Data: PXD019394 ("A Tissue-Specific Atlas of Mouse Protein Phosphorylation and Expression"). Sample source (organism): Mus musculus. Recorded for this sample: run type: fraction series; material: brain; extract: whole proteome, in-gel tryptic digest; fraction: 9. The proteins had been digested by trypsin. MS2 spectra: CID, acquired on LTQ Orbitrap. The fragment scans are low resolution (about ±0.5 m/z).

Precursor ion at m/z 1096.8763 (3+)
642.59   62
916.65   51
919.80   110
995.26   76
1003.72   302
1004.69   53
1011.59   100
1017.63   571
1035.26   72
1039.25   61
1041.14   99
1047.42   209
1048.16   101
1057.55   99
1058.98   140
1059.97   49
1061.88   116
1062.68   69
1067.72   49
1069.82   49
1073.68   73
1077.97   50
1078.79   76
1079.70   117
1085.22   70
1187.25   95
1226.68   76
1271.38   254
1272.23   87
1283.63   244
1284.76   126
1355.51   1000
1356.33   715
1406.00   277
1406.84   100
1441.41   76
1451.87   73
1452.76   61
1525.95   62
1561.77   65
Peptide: APAPAATPAPAPAAQPAPAEEGAGPGAC[Carbamidomethyl]SLHLSER
Confidence: high, 90%
Alternatives: none
Formula: C141H222N42O47S
Calculated mass: 3287.5993 Da
Bond coverage: 8 of 34
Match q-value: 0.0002
From protein: Alpha/beta hydrolase domain-containing protein 17C (Abhd17c, Q8VCV1)
Residues the ladder does not order: A1-P2, P4-A6, P8-A9, P10-A11, P12-A17, P18-G24, P25-R35
Peak identities:
1355.51 y28++
1017.63 y32+++
1003.72 y20++ or b23++
1406.00 y29++
1271.38 y26++
1283.63 y12 or b15
1058.98 y21-H2O++ or y21-NH3++
919.80 y18++
1041.14 y33+++
1187.25 y24++
1226.68 y11
1451.87 b17
1452.76 b17 iso1
916.65 b11